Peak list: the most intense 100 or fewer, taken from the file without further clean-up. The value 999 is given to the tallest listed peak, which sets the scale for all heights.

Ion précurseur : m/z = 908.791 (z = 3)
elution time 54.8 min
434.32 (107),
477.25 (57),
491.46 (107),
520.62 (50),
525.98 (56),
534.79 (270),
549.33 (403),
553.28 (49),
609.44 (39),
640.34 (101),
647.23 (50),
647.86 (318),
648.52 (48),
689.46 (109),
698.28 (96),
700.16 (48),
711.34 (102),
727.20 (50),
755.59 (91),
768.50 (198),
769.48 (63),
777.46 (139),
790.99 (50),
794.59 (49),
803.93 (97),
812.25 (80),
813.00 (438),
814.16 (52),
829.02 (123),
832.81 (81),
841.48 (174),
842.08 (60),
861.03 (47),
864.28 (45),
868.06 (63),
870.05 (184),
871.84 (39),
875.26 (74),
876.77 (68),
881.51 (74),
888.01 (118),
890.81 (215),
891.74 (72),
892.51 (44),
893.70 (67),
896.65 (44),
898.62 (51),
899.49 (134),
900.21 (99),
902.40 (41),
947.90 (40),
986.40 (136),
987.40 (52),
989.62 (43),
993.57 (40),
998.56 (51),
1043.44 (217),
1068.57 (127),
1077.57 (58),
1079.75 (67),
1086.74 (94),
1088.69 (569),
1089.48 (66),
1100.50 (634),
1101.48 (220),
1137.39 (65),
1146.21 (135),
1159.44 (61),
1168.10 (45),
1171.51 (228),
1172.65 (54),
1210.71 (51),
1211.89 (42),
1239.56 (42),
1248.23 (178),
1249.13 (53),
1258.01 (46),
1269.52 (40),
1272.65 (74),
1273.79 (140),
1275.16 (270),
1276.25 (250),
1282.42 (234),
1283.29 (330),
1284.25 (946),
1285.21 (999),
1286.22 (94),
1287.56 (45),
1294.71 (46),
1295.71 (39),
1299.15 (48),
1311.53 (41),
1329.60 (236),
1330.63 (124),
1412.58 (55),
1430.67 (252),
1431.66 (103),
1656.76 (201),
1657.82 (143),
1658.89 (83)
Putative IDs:
- (+304.21)-EDK(+304.21)SPETGTAGGSSTASYSAGR (99%)
PTMs: a TMTpro tag on the N-terminus and a TMTpro tag on K3; Elemental formula: C100[13C]14H184N28[15N]4O44; Backbone bonds with an ion: 16 of 21; Protein: Biorientation of chromosomes in cell division protein 1-like 1 (BOD1L1, Q8NFC6); Protein positions: 2472-2493; Measured neutral mass: 2723.351 Da; Stretches of unproven order: P5-E6, S14-T15, S19-R22
Ions assigned: b1 at 434.32; b3²⁺ at 491.46; b4²⁺ at 534.79; b2 at 549.33; y5 at 553.28; y6 at 640.34; b6²⁺ at 647.86; y7 at 711.34; b9²⁺ at 777.46; b10²⁺ at 813.00; y18²⁺ at 829.02; b11²⁺ at 841.48; b12²⁺ at 870.05; y9 at 899.49; y10 at 986.40; y10 M+1 at 987.40; y11 at 1043.44; b4 at 1068.57; b17²⁺ at 1086.74; y20²⁺ at 1088.69; y12 at 1100.50; y12 M+1 at 1101.48; y21²⁺ at 1146.21; b18²⁺ at 1168.10; y13 at 1171.51; y13 M+1 at 1172.65; y14 at 1272.65; b6 at 1294.71; b6 M+1 at 1295.71; y15 at 1329.60; y15 M+1 at 1330.63; y16 at 1430.67; y16 M+1 at 1431.66; y18 at 1656.76; y18 M+1 at 1657.82

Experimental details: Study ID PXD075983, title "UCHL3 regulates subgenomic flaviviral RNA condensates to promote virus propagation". Source organism: Homo sapiens. Experimental condition: strain: HEK293; material: streptavidin pulldown of cell lysate; extract: biotinylated proteins (BASU proximity labelling, streptavidin enrichment); mixed conditions: ZIKV sfRNA-BoxB or control RNA motif, Zika virus or mock infection. The proteins underwent trypsin digestion. Instrument and fragmentation method: Q Exactive HF, CID. MS2 resolution: low (0.5 m/z tolerance).